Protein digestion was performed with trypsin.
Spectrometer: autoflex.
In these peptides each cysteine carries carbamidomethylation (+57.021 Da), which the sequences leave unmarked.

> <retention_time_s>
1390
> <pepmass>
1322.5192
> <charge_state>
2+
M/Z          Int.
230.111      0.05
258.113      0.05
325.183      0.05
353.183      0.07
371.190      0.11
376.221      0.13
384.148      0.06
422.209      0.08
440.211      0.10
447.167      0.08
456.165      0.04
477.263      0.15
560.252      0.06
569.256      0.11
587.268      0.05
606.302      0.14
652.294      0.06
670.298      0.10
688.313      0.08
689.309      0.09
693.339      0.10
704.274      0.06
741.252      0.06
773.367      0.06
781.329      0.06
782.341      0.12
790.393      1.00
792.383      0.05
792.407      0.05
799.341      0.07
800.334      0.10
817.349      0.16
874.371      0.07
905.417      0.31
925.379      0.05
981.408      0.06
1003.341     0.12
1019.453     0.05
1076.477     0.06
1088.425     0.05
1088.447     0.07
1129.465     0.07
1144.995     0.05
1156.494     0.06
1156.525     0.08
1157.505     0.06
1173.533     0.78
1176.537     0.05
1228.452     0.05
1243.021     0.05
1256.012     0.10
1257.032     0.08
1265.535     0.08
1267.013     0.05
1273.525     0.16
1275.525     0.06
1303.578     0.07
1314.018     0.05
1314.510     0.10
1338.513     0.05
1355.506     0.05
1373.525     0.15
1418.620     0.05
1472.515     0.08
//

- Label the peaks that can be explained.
  376.221 is y3 +TQK | 477.263 is y4 +T | 606.302 is y5 +E | 693.339 is y6 +S | 790.393 is y7 +P | 905.417 is y8 +D | 1019.453 is y9 +N | 1076.477 is y10 +G | 1173.533 is y11 +P | 258.113 is b2 +EQ | 371.190 is b3 +L | 587.268 is b5 +SE | 688.313 is b6 +T | 817.349 is b7 +E | 874.371 is b8 +G | 773.367 is y7-NH3 | 1156.525 is y11-NH3 | 1088.447 is y21-H3PO4^2+ | 1144.995 is y22-H3PO4^2+ | 353.183 is b3-H2O | 440.211 is b4-H2O | 569.256 is b5-H2O | 670.298 is b6-H2O | 799.341 is b7-H2O | 800.334 is b7-NH3 | 1129.465 is b11-H3PO4 | 1373.525 is b13-H3PO4 | 230.111 is a2 | 1273.525 is prec-H3PO4^2+ | 1314.018 is prec-NH3^2+ | 384.148 is PGND internal | 447.167 is SETE internal | 1314.510 is prec-NH3^2+ M+1

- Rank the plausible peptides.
  1. EQLSETEGS(ph)GEDEPGNDPSETTQK, probability 98%

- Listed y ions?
  y3, y4, y5, y6, y7, y8, y9, y10 and y11.

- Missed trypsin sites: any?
  None were missed.

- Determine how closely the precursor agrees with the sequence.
  Against the calculated m/z of 1322.5245, the error is -4.0 ppm.